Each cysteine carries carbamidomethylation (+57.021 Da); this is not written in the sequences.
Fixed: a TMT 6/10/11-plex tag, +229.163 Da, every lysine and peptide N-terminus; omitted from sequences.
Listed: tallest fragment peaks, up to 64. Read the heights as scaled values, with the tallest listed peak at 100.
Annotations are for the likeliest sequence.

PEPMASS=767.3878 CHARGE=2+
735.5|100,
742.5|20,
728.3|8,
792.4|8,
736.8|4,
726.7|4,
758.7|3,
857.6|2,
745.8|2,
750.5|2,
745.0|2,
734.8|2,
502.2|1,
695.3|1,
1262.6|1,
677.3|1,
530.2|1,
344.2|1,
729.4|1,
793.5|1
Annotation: 344.2 -> b1, 742.5 -> y7, 758.7 -> parent-H2O(2+), 792.4 -> b4, 793.5 -> b4 13C, 857.6 -> y8, 1262.6 -> b9
Assignment: NWM(+15.99)N(+0.98)SLGVNPR 0.98
Modifications: oxidation on M3 and deamidation on N4 | Molecular formula: C63[13C]4H105N18[15N]O20S | Mass error: +0.1 ppm | Explained intensity: 22% | Bond coverage: 4 of 10 | Protein's organism: Homo sapiens | Measured neutral mass: 1532.761 Da | Order not shown by the fragments: W2-M3, S5-N9, P10-R11

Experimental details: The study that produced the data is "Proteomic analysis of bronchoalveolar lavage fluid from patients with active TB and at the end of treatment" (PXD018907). Sample species: Homo sapiens. Digest: trypsin. Acquisition: CID on Orbitrap Fusion Lumos. Fragment m/z values are accurate only to about 0.5.